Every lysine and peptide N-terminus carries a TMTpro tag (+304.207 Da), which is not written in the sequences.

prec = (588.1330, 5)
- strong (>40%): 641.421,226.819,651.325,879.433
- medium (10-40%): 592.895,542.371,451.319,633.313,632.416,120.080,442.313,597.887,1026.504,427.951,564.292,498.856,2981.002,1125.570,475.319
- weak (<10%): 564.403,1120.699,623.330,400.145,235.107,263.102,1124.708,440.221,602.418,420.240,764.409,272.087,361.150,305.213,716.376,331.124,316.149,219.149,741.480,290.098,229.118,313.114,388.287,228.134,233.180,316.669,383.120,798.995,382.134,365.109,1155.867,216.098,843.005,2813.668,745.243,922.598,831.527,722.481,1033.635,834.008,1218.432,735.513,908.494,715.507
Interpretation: DGSSIDFVQSDSLPTSLKK
Estimated confidence: high, 99%
Other possibilities: none
Modified residues: only the fixed ones | Mass error: -1.3 ppm | Matched intensity: 72% | Protein match: Uncharacterized protein (Bd3296, Q6MI73) | Location: 10-28 | Neutral mass: 2935.629 Da
Fragment assignments:
  451.32 y1
  442.31 y2^2
  498.86 y3^2
  542.37 y4^2
  592.90 y5^2
  641.42 y6^2
  427.95 y6^3
  741.48 y8^2
  799.00 y9^2
  420.24 b1
  564.29 b3
  651.33 b4
  764.41 b5
  879.43 b6
  1026.50 b7
  1125.57 b8
  632.42 y6-18^2
  633.31 b4-18
  623.33 a4
  216.10 QS internal
  228.13 VQ internal
  229.12 ID internal
  235.11 DF-28 internal
  263.10 DF internal
  272.09 SDS-18 internal
  290.10 SDS internal
  313.11 QSD-18 internal
  316.15 SID internal
  331.12 QSD internal
  831.53 PTSLK internal
  120.08 imm. F
  305.21 cleaved tag

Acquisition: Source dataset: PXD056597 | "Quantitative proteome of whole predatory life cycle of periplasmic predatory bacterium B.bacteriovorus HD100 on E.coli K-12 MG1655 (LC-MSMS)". The material is from Bdellovibrio bacteriovorus HD100. Sample conditions: strain: HD100 and K-12 MG1655; material: cell pellet; genotype: wild type; medium: Ca/HEPES buffer. The digesting enzyme was trypsin. Data were collected on Orbitrap Fusion Lumos.